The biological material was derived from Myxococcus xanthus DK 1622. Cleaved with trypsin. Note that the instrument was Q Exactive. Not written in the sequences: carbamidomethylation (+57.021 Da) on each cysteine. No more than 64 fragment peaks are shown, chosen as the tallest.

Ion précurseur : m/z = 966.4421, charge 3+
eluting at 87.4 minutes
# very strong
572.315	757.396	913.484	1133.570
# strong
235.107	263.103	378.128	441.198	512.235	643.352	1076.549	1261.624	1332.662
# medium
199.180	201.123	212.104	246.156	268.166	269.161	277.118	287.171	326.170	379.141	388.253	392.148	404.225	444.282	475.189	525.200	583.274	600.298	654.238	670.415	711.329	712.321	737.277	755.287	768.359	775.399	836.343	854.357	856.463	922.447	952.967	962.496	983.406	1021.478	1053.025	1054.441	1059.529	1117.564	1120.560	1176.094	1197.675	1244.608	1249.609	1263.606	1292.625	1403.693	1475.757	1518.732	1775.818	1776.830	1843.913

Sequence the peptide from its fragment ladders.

The precursor, m/z 966.4421 with charge state 3+, has neutral mass 2896.304 Da.

y ladder (C-terminus first), start = water + proton (19.018):
y2 246.156: +227.138 = a gap, perhaps A + R, or L/I + N, or Q + V
y4 404.225: +158.069 = a gap, perhaps A + S, or G + T
y6 572.315: +168.090 = a gap, perhaps A + P
y7 643.352: +71.037 = A
y8 757.396: +114.044 = N
y9 856.463: +99.067 = V
y10 913.484: +57.021 = G
y11 1076.549: +163.065 = Y
y12 1133.570: +57.021 = G
y13 1261.624: +128.054 = Q
y14 1332.662: +71.038 = A
y15 1403.693: +71.031 = A
y16 1518.732: +115.039 = D
Step from the last y ion to MH+: 1378.58 = a gap that this step does not resolve

In the b series, reading runs from the N-terminus and begins at a proton (1.007):
b2 263.103: +262.096 = a gap, perhaps D + F, or M + M
b3 378.128: +115.025 = D
b4 525.200: +147.072 = F
b5 654.238: +129.038 = E
b6 755.287: +101.049 = T
b7 854.357: +99.070 = V
b8 983.406: +129.049 = E
b9 1054.441: +71.035 = A

Joining the ladders at b 1054.441 and y 1518.732: 325.15 = a gap that this step does not resolve

These singly charged ions give only part of the sequence: (262.096 Da)DFETVEA(325.15 Da)DAAQGYGVNA(168.090 Da)(158.069 Da)(227.138 Da).

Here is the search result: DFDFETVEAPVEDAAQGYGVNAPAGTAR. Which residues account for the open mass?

- DF: calculated 262.095, observed 262.096
- PVE: calculated 325.164, observed 325.15
- PA: calculated 168.090, observed 168.090
- GT: calculated 158.069, observed 158.069
- AR: calculated 227.138, observed 227.138
Calculated mass 2896.315 Da; observed 2896.304 Da.

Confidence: confident
Labelled peaks: 201.123: internal-TV | 235.107: a2 | 246.156: y2 | 263.103: b2 | 268.166: internal-APV | 277.118: internal-FE | 326.170: internal-PVE | 378.128: b3 | 392.148: internal-DFE | 404.225: y4 | 441.198: internal-PVED | 512.235: internal-PVEDA | 525.200: b4 | 572.315: y6 | 583.274: internal-PVEDAA | 643.352: y7 | 654.238: b5 | 737.277: b6-H2O | 755.287: b6 | 757.396: y8 | 836.343: b7-H2O | 854.357: b7 | 856.463: y9 | 913.484: y10 | 922.447: y19++ | 983.406: b8 | 1054.441: b9 | 1059.529: y11-NH3 | 1076.549: y11 | 1133.570: y12 | 1244.608: y13-NH3 | 1261.624: y13 | 1332.662: y14 | 1403.693: y15 | 1518.732: y16